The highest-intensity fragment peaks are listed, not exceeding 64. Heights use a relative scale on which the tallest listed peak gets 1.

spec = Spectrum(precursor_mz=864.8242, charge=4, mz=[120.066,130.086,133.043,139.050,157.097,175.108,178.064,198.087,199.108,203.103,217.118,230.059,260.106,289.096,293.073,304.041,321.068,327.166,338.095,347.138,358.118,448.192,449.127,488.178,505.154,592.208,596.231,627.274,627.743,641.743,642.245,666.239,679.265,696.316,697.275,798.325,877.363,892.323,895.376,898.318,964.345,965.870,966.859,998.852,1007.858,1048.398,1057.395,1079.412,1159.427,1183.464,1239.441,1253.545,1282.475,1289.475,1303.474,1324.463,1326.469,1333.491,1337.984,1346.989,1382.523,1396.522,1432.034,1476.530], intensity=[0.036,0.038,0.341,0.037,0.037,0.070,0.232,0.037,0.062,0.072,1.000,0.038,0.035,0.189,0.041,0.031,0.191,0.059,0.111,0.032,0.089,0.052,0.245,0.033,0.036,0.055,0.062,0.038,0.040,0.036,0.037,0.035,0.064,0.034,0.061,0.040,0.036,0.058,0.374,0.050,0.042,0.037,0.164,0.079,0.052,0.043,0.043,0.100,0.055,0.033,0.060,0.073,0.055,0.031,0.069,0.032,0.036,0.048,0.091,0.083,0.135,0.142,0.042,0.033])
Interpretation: TTC(+57.02)C(+57.02)RPSC(+57.02)C(+57.02)VSSC(+57.02)C(+57.02)RPQC(+57.02)C(+57.02)QSVC(+57.02)C(+57.02)QPT
P(correct): 99%
Modified residues: carbamidomethylation on C3, carbamidomethylation on C4, carbamidomethylation on C8, carbamidomethylation on C9, carbamidomethylation on C13, carbamidomethylation on C14, carbamidomethylation on C18, carbamidomethylation on C19, carbamidomethylation on C23 and carbamidomethylation on C24
Molecular formula: C126H210N46O48S10
Theoretical neutral mass: 3455.2613 Da
Error: +1.9 ppm
Intensity explained: 61%
Bonds covered: 14 of 26
Fragment assignments: 217.12 y2, 133.04 imm. C(cam), 449.13 int. QC(+57.02)C(+57.02), 321.07 int. C(+57.02)C(+57.02), 289.10 int. QC(+57.02), 966.86 b15(2+), 1396.52 b22(2+), 1079.41 b17(2+), 1337.98 b21-18(2+), 1346.99 b21(2+), 203.10 b2, 175.11 a2, 1303.47 b20(2+), 679.27 b5, 199.11 y2-18, 1239.44 b19(2+), 327.17 y3-18, 1282.48 b10, 1159.43 b18(2+), 592.21 b9(2+), 293.07 int. C(+57.02)C(+57.02)-28, 642.25 b10(2+) M+1, 120.07 y1, 641.74 b10(2+), 505.15 b4-18, 260.11 int. C(+57.02)V, 1476.53 b23(2+), 488.18 y4-17, 347.14 int. C(+57.02)VS

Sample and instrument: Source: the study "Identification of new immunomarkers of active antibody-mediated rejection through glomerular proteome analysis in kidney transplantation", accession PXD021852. This one is from Homo sapiens. The enzyme used for digestion was trypsin. Mass spectrometer used: Orbitrap Fusion Lumos.